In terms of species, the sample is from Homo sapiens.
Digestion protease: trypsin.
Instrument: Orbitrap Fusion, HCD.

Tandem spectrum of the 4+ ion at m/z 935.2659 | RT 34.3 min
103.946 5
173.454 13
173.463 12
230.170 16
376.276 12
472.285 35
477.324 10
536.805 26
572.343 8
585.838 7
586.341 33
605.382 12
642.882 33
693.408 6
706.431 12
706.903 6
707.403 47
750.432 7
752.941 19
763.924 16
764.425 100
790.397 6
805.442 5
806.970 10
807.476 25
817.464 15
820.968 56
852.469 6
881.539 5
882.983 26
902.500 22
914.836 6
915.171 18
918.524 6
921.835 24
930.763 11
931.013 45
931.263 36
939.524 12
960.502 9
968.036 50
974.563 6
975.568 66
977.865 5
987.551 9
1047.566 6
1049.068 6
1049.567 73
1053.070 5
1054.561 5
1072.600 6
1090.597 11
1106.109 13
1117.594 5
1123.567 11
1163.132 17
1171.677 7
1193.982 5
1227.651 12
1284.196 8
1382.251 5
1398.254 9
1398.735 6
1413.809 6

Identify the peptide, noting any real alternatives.
(tmt)-GK(tmt)SPDEVLENIYGLMEGK(tmt)DPATTGATK(tmt) (very high)

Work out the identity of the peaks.
y1 376.276, y2 477.324, y4 605.382, y5 706.431, y6 807.476, y8 975.568, y9 1090.597, y11(2+) 752.941, y12(2+) 817.464, y13(2+) 882.983, y14(2+) 939.524, y15(2+) 968.036, y16(2+) 1049.567, y17(2+) 1106.109, y18(2+) 1163.132, y19(2+) 1227.651, y20(2+) 1284.196, y22(2+) 1398.254, b5(2+) 472.285, b6 1072.600, b6(2+) 536.805, b7 1171.677, b7(2+) 586.341, b8(2+) 642.882, b9 1413.809, b9(2+) 707.403, b10(2+) 764.425, b11(2+) 820.968, b12(2+) 902.500, b13(2+) 931.013, b14(2+) 987.551, b15(2+) 1053.070, b16(2+) 1117.594, b19(2+) 1382.251, b19(3+) 921.835, b21(3+) 977.865, precursor-H2O(4+) 930.763, whole tag 230.170

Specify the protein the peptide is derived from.
Tubulin polymerization-promoting protein family member 2 (TPPP2, P59282), residues 84 to 110.

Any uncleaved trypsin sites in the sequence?
Cleavage was missed after K2 and K18, for a total of 2.